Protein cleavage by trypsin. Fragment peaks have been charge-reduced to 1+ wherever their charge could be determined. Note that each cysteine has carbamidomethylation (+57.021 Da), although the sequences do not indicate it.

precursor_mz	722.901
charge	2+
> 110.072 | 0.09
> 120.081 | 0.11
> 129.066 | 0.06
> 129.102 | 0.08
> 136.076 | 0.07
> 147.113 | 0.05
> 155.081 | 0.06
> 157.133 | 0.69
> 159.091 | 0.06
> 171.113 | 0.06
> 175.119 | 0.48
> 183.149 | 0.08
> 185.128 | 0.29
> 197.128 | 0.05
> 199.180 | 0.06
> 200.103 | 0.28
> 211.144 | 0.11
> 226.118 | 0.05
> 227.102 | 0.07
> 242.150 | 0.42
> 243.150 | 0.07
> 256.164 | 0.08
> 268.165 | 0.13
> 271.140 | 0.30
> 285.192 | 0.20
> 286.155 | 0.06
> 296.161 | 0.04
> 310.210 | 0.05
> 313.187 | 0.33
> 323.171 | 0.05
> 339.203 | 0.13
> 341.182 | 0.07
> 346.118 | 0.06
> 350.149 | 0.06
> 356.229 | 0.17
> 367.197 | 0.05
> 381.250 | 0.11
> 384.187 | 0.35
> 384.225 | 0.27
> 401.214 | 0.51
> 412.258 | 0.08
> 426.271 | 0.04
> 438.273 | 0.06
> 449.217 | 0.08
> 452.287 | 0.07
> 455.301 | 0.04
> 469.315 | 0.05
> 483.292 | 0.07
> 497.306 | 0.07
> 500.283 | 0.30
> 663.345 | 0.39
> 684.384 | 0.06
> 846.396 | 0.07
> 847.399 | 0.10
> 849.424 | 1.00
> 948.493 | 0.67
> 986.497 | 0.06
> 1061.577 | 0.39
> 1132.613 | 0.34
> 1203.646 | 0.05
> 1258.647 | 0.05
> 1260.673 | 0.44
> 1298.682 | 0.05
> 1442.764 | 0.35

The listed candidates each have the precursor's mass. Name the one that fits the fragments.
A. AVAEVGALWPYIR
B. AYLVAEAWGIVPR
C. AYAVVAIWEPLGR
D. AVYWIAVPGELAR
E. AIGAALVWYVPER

Answer: E

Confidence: very high, 99%
Annotation:
m/z 129.066: int GA
m/z 136.076: Imm-Y
m/z 157.133: a2
m/z 159.091: Imm-W
m/z 171.113: int IG
m/z 175.119: y1
m/z 185.128: b2
m/z 197.128: int VP
m/z 200.103: int GAA
m/z 227.102: int PE
m/z 242.150: b3
m/z 256.164: int AAL
m/z 285.192: a4
m/z 286.155: int VW
m/z 313.187: b4
m/z 350.149: int WY
m/z 356.229: a5
m/z 384.187: y3-NH3
m/z 384.225: b5
m/z 401.214: y3
m/z 449.217: int VWY
m/z 469.315: a6
m/z 497.306: b6
m/z 500.283: y4
m/z 663.345: y5
m/z 849.424: y6
m/z 948.493: y7
m/z 1061.577: y8
m/z 1132.613: y9
m/z 1203.646: y10
m/z 1260.673: y11